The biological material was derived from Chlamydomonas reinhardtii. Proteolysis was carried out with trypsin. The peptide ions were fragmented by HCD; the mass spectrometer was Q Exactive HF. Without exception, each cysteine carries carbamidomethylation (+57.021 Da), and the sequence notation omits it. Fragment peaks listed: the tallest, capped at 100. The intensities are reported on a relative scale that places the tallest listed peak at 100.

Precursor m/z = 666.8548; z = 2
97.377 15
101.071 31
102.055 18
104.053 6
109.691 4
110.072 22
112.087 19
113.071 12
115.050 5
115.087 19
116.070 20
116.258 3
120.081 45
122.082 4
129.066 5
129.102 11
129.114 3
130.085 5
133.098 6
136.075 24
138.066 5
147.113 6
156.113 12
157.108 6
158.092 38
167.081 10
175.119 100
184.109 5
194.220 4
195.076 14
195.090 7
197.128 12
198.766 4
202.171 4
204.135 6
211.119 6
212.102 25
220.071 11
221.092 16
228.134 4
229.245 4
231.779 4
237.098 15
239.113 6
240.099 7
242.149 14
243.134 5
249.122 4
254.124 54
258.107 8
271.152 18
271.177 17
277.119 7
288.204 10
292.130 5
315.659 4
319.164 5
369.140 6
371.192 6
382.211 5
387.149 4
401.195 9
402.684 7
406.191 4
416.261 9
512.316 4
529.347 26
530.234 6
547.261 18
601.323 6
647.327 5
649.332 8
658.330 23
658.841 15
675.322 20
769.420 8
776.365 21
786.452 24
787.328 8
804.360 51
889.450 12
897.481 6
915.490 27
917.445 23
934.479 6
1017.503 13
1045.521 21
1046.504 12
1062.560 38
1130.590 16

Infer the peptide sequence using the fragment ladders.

Neutral mass 1331.695 Da (precursor m/z 666.8548, 2+).

y series, reading in from the C-terminus, initial value water plus a proton (19.018):
y1 175.119: +156.101 = R
y2 288.204: +113.085 = L/I
y3 416.261: +128.057 = Q
y4 529.347: +113.086 = L/I
y6 786.452: +257.105 = a gap (could be A + W, or E + Q, in either order)
y7 915.490: +129.038 = E
y8 1062.560: +147.070 = F
The last y ion falls 270.14 short of MH+, which corresponds to a gap (could be N + R, in either order)

b fragments, read from the N-terminus, starting with one proton (1.007):
b2 271.152: +270.145 = a gap (could be N + R, in either order)
b4 547.261: +276.109 = a gap (could be E + F, in either order)
b5 675.322: +128.061 = Q
b6 804.360: +129.038 = E
b7 917.445: +113.085 = L/I
b8 1045.521: +128.076 = Q
Final b -> MH+ less water: 269.17 = a gap (could be L/I + R, in either order)

Combined: [270.145 Da]FEQELQLR. These steps give only the mass of each gap. Mass does not tell L from I, so L stands for either.

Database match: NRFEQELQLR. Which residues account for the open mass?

- NR: calculated 270.144, observed 270.145
Calculated mass 1331.695 Da; observed 1331.695 Da.

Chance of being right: 99%
Identified fragments:
ion	m/z
y1 +R	175.119
y2 +L	288.204
y3 +Q	416.261
y4 +L	529.347
y6 +QE	786.452
y7 +E	915.490
y8 +F	1062.560
b2 +NR	271.152
b4 +FE	547.261
b5 +Q	675.322
b6 +E	804.360
b6(2+)	402.684
b7 +L	917.445
b8 +Q	1045.521
y1-H2O	157.108
y1-NH3	158.092
y2-NH3	271.177
y4-NH3	512.316
y6-NH3	769.420
y7-H2O	897.481
y9-NH3(2+)	601.323
b2-NH3	254.124
b3-NH3	401.195
b4-NH3	530.234
b6-NH3	787.328
a5	647.327
a6	776.365
a7	889.450
int EQ-H2O	240.099
int LQ	242.149
int EL	243.134
int FE-CO	249.122
int EQ	258.107
int FE	277.119
int EQE-H2O	369.140
int QEL	371.192
int EQE	387.149
imm(Q)	101.071
imm(E)	102.055
imm(R-NH3)	112.087
imm(F)	120.081
imm(R)	129.114